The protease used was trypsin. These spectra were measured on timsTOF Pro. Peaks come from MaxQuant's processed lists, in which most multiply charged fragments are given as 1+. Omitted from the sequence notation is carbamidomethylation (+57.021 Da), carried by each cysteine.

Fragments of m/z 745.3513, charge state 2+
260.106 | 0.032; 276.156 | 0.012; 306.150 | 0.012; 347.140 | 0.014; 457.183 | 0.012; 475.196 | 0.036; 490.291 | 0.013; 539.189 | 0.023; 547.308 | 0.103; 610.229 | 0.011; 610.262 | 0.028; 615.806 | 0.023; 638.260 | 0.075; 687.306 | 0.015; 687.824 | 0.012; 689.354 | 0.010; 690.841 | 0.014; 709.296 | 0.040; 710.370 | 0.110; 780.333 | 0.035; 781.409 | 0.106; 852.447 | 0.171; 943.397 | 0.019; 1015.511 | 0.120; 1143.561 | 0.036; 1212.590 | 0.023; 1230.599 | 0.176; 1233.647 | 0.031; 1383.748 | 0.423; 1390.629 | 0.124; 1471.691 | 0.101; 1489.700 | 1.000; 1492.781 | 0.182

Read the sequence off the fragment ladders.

The precursor sits at m/z 745.3513 with charge 2+, so the neutral mass is 1488.688 Da.

y series | from C-terminus | start H2O + H+ (19.018):
y2 276.156: +257.138 = a gap (could be E + K, or R + T, in either order)
y(n) 490.291: +214.135 = a gap (could be L/I + T, in either order)
y(n) 547.308: +57.017 = G
y(n) 710.370: +163.062 = Y
y(n) 781.409: +71.039 = A
y(n) 852.447: +71.038 = A
y(n) 1015.511: +163.064 = Y
y(n) 1143.561: +128.050 = Q
y(n) 1230.599: +87.038 = S
y(n) 1390.629: +160.030 = C(+57.02)
Interval from the last y ion to the full peptide (MH+): 99.07 = V

We read the b series from the N-terminus, starting from a proton (1.007):
b2 260.106: +259.099 = a gap (could be C(+57.02) + V, or M + Q, in either order)
b3 347.140: +87.034 = S
b4 475.196: +128.056 = Q
b5 638.260: +163.064 = Y
b6 709.296: +71.036 = A
b7 780.333: +71.037 = A
b8 943.397: +163.064 = Y

These singly charged ions give only part of the sequence: VCSQYAAYG[214.135 Da][257.138 Da].

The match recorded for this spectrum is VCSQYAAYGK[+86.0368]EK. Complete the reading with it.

214.135: K[+86.0368], 214.132 by calculation
257.138: EK, 257.138 by calculation
Total: 1488.692 Da calculated, 1488.688 Da from the precursor.

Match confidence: good
Interpreted peaks: 276.156 y2; 490.291 y3; 547.308 y4; 710.370 y5; 781.409 y6; 852.447 y7; 1015.511 y8; 1143.561 y9; 1230.599 y10; 615.806 y10^2; 1390.629 y11; 260.106 b2; 347.140 b3; 475.196 b4; 638.260 b5; 709.296 b6; 780.333 b7; 943.397 b8; 1212.590 y10-H2O; 687.306 y11-NH3^2; 457.183 b4-H2O; 610.262 a5; 1489.700 parent; 539.189 int. CSQY